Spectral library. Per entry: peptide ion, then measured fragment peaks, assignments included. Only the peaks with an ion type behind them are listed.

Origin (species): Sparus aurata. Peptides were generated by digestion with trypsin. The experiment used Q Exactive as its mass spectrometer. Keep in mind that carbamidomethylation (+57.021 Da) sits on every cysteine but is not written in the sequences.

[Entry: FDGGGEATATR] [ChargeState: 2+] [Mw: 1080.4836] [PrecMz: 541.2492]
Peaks
84.045 / 6% imm E-H2O
88.040 / 6% imm D
102.055 / 5% imm E
112.087 / 2% imm R-NH3
120.081 / 100% imm F
158.092 / 3% y1-NH3
172.072 / 2% internal GGG
175.119 / 18% y1
230.077 / 2% internal DGG
235.108 / 24% a2
258.109 / 1% internal GEA
263.103 / 19% b2
276.166 / 3% y2
287.098 / 2% internal DGGG
320.123 / 2% b3
347.204 / 5% y3
448.251 / 13% y4
519.289 / 21% y5
648.330 / 6% y6
705.353 / 10% y7
762.374 / 7% y8
819.395 / 28% y9
934.422 / 7% y10
Probability correct: 0.99

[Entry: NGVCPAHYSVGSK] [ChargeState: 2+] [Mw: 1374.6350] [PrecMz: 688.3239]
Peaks
110.071 / 20% imm H
129.102 / 36% y1-H2O
130.086 / 11% y1-NH3
133.043 / 43% imm C(cam)
144.077 / 20% a2
147.113 / 25% y1
169.097 / 4% internal PA
172.072 / 87% b2
226.118 / 11% internal SVG-H2O
234.145 / 14% y2
243.145 / 16% a3
244.129 / 5% internal SVG
253.130 / 7% b3-H2O
254.113 / 16% b3-NH3
260.105 / 4% internal VC
271.140 / 100% b3
273.155 / 5% y3-H2O
291.166 / 22% y3
306.156 / 4% internal PAH
317.128 / 5% internal GVC
329.127 / 6% internal CPA
389.196 / 4% y7^2+
390.234 / 12% y4
413.158 / 3% b4-H2O
424.714 / 3% y8^2+
431.169 / 10% b4
466.185 / 4% internal CPAH
469.218 / 9% internal PAHY
473.243 / 13% y9^2+
477.266 / 23% y5
544.252 / 6% y10-H2O^2+
544.746 / 4% y10-NH3^2+
553.258 / 29% y10^2+
556.251 / 4% internal PAHYS
640.328 / 32% y6
655.319 / 6% internal PAHYSV
679.811 / 9% p-NH3^2+
680.313 / 11% p-NH3^2+ M+1
736.319 / 6% b7
777.388 / 27% y7
848.424 / 14% y8
927.463 / 11% y9-H2O
945.477 / 96% y9
1087.493 / 5% y10-H2O
1088.484 / 6% y10-NH3
1105.508 / 46% y10
Probability correct: 0.99